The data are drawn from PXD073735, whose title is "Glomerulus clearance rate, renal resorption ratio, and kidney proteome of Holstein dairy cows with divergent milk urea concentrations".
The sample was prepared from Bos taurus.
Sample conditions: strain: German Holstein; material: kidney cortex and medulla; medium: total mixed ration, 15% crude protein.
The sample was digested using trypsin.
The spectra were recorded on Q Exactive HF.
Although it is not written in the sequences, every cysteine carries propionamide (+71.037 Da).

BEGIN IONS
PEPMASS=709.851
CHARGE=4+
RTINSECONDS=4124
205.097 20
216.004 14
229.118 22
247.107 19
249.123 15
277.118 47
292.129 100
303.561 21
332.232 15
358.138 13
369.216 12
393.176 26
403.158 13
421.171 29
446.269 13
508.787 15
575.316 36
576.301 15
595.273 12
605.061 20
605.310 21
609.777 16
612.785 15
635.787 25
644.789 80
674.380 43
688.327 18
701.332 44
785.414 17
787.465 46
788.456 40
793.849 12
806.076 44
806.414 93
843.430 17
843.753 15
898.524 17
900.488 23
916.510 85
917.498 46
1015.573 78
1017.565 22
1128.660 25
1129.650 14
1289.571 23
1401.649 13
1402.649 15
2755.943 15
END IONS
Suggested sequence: SGFEPASLKEEM[Oxidation]GEEAIVELVENGKK (confidence 0.90)
Calculated mass: 2835.3848 Da
Share of listed intensity explained: 46%
Bond coverage: 10 of 25
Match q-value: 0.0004
Protein match: Myosin-9 (MYH9, F1MQ37)
Organism: Bos taurus
Precursor neutral mass: 2835.375 Da
Order taken from the database: S1-F3, P5-A16, G24-K26
Interpreted peaks:
- b(3), 292.13
- y(3), 332.23
- a(4), 393.18
- b(4)-H2O, 403.16
- b(4), 421.17
- y(4), 446.27
- y(5), 575.32
- y(6), 674.38
- y(7), 787.47
- y(22)+++, 806.08
- y(22)+++ 13C, 806.41
- y(8), 916.51
- y(9), 1015.57
- y(10), 1128.66